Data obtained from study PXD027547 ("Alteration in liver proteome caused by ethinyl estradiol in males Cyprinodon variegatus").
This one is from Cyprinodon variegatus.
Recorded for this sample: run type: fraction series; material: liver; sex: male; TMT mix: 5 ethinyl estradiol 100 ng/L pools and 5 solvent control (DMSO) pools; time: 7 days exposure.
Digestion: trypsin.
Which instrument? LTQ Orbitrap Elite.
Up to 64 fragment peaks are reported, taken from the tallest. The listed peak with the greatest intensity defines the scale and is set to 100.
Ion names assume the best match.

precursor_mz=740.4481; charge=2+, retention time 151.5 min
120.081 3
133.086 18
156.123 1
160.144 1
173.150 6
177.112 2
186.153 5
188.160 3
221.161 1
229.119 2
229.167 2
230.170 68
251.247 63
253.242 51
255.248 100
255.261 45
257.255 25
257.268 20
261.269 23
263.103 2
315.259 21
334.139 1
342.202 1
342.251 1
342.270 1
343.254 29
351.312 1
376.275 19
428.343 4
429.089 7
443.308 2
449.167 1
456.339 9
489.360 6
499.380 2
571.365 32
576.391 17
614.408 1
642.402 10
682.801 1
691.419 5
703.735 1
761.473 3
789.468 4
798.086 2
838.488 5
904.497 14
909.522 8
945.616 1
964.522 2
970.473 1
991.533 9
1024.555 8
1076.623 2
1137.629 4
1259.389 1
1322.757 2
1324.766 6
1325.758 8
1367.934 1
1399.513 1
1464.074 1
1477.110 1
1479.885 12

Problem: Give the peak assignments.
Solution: 376.275 is y1 +K[+229.1629], 489.360 is y2 +I, 576.391 is y3 +S, 691.419 is y4 +D, 838.488 is y5 +F, 909.522 is y6 +A, 1024.555 is y7 +D, 1137.629 is y8 +I, 343.254 is b1 +[+229.1629]-L, 456.339 is b2 +I, 571.365 is b3 +D, 642.402 is b4 +A, 789.468 is b5 +F, 904.497 is b6 +D, 991.533 is b7 +S, 315.259 is a1, 428.343 is a2, 614.408 is a4, 761.473 is a5, 1479.885 is parent, 334.139 is int DAF, 449.167 is int DAFD, 120.081 is imm F, 230.170 is cleaved tag

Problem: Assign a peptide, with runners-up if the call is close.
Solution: [+229.1629]-LIDAFDSIK[+229.1629]
Estimated probability: 0.99

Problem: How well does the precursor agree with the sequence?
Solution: Referenced to the computed m/z of 740.4448, the error is +4.5 ppm.

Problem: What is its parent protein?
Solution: Carbonic anhydrase (A0A3Q2G2H2), residues 159 to 167.